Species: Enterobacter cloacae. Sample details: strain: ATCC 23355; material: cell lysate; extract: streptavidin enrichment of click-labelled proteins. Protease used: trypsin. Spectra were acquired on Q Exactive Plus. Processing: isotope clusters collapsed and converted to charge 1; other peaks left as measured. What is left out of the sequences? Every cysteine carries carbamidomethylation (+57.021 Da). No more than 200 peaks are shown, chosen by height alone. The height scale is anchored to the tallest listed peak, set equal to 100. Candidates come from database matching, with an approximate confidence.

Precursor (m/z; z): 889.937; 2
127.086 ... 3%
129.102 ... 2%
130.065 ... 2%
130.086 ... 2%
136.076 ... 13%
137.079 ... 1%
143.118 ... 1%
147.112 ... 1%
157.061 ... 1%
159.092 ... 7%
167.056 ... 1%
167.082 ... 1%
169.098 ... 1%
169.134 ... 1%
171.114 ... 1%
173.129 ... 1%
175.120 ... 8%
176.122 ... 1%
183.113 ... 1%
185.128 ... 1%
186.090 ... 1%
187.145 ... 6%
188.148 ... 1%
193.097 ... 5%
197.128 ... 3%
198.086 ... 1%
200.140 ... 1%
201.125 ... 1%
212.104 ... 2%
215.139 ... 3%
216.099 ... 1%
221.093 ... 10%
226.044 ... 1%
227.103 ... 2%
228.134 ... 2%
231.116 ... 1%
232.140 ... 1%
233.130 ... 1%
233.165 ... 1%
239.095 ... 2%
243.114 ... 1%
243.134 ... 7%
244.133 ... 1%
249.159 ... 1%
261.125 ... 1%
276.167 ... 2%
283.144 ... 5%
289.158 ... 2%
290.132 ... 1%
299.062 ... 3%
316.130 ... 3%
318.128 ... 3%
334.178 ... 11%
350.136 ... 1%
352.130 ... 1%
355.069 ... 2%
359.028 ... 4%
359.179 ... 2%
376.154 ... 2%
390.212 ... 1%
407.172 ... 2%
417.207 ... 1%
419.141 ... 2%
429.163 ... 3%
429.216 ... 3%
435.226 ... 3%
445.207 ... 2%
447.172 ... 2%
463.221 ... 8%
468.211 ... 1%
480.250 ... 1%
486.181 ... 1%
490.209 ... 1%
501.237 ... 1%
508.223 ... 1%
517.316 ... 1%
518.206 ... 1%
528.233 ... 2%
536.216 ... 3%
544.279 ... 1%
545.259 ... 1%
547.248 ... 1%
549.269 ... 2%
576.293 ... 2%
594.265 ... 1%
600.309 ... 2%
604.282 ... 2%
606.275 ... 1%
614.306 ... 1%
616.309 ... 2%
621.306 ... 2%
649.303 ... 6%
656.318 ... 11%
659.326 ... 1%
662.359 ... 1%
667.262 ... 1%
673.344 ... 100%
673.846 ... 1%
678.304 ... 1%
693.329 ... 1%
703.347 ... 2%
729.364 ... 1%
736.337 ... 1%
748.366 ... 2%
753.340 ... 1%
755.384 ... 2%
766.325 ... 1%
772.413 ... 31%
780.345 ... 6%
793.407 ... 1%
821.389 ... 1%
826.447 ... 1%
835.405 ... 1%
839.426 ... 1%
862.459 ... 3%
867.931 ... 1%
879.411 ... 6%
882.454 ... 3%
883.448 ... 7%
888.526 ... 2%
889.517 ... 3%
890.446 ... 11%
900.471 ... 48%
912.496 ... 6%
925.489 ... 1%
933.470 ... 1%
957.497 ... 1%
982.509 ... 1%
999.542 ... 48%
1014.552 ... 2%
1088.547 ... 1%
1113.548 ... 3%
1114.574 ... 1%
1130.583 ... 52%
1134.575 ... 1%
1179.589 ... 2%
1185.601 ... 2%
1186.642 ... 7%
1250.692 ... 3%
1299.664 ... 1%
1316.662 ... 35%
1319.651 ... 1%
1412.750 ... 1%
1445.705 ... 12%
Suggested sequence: GYIEWMVQVPWNTR
ID confidence: 0.99
Modified residues: none; Share of listed intensity explained: 76%; Source protein: Lon protease (lon, A0A7H8UKE8); Taxon: Enterobacter cloacae; Precursor neutral mass: 1777.859 Da; Order not shown by the fragments: G1-Y2
Peak assignments:
imm(Y): 136.076
imm(Y) isotope: 137.079
imm(W): 159.092
int VP-CO: 169.134
y(1): 175.120
y(1) isotope: 176.122
a(2): 193.097
int VP: 197.128
int NT-H2O: 198.086
int VQ-CO: 200.140
int IE-CO: 215.139
int NT: 216.099
b(2): 221.093
int VQ: 228.134
int MV: 231.116
int IE: 243.134
y(2): 276.167
int WM-CO: 290.132
int EW: 316.130
int WM: 318.128
b(3): 334.178
int MVQ: 359.179
y(3): 390.212
int EWM-H2O: 429.163
int IEW: 429.216
a(4): 435.226
b(4)-H2O: 445.207
int EWM: 447.172
b(4): 463.221
int WMVQ: 545.259
y(4): 576.293
a(5): 621.306
b(5): 649.303
y(5)-NH3: 656.318
y(5): 673.344
y(6)-NH3: 755.384
y(6): 772.413
b(6): 780.345
b(7): 879.411
y(7)-H2O: 882.454
y(7)-NH3: 883.448
y(7): 900.471
y(8)-NH3: 982.509
y(8): 999.542
y(9)-NH3: 1113.548
y(9): 1130.583
y(10): 1316.662
y(11): 1445.705